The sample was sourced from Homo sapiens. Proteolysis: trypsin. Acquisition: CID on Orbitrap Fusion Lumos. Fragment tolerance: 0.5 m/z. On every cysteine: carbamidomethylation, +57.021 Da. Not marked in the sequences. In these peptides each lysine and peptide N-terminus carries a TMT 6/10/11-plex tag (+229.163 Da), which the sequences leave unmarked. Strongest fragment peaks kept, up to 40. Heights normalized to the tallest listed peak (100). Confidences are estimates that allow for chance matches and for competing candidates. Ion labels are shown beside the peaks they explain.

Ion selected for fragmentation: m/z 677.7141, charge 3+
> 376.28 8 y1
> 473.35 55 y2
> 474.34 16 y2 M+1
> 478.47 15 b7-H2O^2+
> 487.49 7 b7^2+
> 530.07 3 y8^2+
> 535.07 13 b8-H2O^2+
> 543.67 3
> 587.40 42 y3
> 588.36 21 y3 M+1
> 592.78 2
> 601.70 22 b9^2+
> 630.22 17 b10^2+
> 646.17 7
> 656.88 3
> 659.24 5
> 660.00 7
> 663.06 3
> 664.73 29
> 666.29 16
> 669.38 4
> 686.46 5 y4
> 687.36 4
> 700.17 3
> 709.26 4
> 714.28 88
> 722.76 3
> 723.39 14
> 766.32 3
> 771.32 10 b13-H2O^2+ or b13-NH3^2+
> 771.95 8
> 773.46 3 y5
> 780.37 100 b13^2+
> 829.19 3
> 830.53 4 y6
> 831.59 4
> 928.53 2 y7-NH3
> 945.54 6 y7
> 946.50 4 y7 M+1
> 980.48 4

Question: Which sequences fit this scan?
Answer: HGLTYATIDGSVNPK
Confidence in the match: 0.99